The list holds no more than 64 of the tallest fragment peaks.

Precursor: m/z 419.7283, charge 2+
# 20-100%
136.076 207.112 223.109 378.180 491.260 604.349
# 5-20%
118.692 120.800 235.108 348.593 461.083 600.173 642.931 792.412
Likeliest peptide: AYILC(pam)GK
Estimated probability: 75%
Alternatives: none of these 25%
Annotated peaks: 136.076 Imm-Y; 207.112 a2; 604.349 y5; 378.180 y3; 491.260 y4; 235.108 b2

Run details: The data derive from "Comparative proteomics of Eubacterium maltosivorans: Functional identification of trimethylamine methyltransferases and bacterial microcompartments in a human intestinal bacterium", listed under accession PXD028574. Taxonomy: Eubacterium maltosivorans. Sample conditions: material: cells; medium: basal medium with 2.5 g/L peptone and 2.5 g/L yeast extract; treatment: betaine; dose: 20 mM; time: late exponential phase. The peptides result from digestion with trypsin. MS/MS on Orbitrap Exploris 480, fragmentation by HCD.